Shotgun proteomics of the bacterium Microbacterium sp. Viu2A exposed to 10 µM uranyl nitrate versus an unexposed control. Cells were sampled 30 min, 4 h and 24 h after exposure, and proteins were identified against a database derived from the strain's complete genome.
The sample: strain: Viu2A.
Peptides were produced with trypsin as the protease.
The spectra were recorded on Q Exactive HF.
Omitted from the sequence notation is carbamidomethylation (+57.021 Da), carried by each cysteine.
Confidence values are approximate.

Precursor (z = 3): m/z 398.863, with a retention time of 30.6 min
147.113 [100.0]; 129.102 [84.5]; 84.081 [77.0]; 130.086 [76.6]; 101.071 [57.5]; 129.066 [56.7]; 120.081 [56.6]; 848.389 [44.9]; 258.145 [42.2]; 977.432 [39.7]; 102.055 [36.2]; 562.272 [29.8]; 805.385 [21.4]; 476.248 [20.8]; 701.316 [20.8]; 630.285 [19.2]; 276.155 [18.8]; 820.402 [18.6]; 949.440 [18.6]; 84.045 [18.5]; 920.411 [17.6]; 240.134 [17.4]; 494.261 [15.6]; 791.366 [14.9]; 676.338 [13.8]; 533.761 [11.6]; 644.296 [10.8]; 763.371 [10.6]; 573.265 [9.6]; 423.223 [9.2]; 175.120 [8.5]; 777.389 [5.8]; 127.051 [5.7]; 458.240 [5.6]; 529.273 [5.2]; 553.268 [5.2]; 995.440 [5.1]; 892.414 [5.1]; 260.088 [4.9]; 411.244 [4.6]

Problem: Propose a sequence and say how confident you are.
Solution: AGDSVRDAFEK
Chance of being right: 0.99

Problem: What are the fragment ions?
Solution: y1 +K (147.11), y2 +E (276.16), y3 +F (423.22), y4 +A (494.26), y8++ (476.25), y9++ +D (533.76), y10++ +G (562.27), b2 +AG (129.07), b7 (701.32), y1-H2O (129.10), y1-NH3 (130.09), y2-H2O (258.15), y10-H2O++ (553.27), a2 (101.07), GDS internal (260.09), imm(E-H2O) (84.05), imm(K-NH3) (84.08), imm(E) (102.06), imm(F) (120.08)

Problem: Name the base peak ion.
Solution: The annotation at m/z 147.113 is y1, which stands for the last residue (K), charge 1+.